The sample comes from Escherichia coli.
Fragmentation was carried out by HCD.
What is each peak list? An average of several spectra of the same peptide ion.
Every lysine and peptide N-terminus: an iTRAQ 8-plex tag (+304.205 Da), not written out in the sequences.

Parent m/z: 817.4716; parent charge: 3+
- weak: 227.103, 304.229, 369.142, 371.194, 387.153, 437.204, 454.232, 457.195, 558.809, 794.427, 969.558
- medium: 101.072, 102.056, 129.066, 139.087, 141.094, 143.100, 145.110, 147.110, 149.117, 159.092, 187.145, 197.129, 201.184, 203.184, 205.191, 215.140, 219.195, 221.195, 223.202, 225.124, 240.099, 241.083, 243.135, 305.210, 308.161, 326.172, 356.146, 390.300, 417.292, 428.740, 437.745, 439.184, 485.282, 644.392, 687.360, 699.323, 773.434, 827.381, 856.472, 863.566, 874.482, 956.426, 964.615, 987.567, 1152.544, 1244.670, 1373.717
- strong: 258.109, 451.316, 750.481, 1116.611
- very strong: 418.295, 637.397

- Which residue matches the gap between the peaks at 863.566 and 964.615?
  The separation is 101.049, consistent with threonine (T) at residue mass 101.048.

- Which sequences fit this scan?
  * LPEETLEQELTLLWK 99%

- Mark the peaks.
  451.32 (y1), 637.40 (y2), 750.48 (y3), 863.57 (y4), 964.62 (y5), 418.30 (b1), 644.39 (b3), 773.43 (b4), 874.48 (b5), 987.57 (b6), 1116.61 (b7), 1244.67 (b8), 1373.72 (b9), 856.47 (b5-H2O), 969.56 (b6-H2O), 390.30 (a1), 187.15 (int TL-CO), 197.13 (int TL-H2O), 215.14 (int TL), 225.12 (int LE-H2O), 227.10 (int PE), 240.10 (int EQ-H2O), 243.14 (int LE), 258.11 (int EQ), 356.15 (int PEE), 369.14 (int EQE-H2O), 371.19 (int LEQ), 387.15 (int EQE), 457.20 (int PEET), 699.32 (int PEETLE), 101.07 (Imm-Q), 102.06 (Imm-E), 159.09 (Imm-W), 305.21 (cleaved tag)

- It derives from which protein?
  Glutathione-specific gamma-glutamylcyclotransferase (chaC, P39163), residues 111 to 125.

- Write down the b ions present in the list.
  b1, b3, b4, b5, b6, b7, b8 and b9.

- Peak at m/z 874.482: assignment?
  Ion b5 is the peak at m/z 874.482: the first 5 residues (LPEET), charge 1+.